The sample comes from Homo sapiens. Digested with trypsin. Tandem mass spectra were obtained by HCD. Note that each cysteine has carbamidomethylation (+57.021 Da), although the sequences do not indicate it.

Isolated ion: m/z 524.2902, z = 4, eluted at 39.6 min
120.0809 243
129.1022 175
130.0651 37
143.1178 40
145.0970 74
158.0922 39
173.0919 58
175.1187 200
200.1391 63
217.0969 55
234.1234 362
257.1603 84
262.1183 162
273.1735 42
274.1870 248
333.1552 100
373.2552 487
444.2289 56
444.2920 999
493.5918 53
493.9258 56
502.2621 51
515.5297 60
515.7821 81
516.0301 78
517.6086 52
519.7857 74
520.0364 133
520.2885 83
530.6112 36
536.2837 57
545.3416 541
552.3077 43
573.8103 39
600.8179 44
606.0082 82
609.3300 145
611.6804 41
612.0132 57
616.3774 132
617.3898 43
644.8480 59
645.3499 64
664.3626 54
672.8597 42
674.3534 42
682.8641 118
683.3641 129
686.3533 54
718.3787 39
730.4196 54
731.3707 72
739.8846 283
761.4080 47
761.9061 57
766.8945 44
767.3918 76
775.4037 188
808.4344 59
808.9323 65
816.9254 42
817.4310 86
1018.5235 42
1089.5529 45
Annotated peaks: 175.1187 = y1, 274.1870 = y2, 373.2552 = y3, 444.2920 = y4, 545.3416 = y5, 273.1735 = y5++, 616.3774 = y6, 730.4196 = y7, 611.6804 = y16+++, 262.1183 = b2, 333.1552 = b3, 573.8103 = b9++, 609.3300 = b10++, 682.8641 = b11++, 739.8846 = b12++, 493.5918 = b12+++, 775.4037 = b13++, 158.0922 = y1-NH3, 257.1603 = y2-NH3, 808.9323 = y14-NH3++, 600.8179 = b10-NH3++, 674.3534 = b11-NH3++, 731.3707 = b12-NH3++, 766.8945 = b13-NH3++, 816.9254 = b14-H2O++, 234.1234 = a2, 519.7857 = precursor-H2O++++, 520.0364 = precursor-NH3++++, 145.0970 = int AT-CO, 173.0919 = int AT, 200.1391 = int AK, 120.0809 = immonium F, 493.9258 = b12+++ isotope, 520.2885 = precursor-NH3++++ isotope, 612.0132 = y16+++ isotope, 683.3641 = b11++ isotope, 767.3918 = b13-NH3++ isotope
Best match: NFAKSKWRQAFNATAVVR
ID confidence: near certain
Molecular formula: C95H148N30O24 | Calculated monoisotopic mass: 2093.1283 Da | Intensity explained: 78% | Measured neutral mass: 2093.132 Da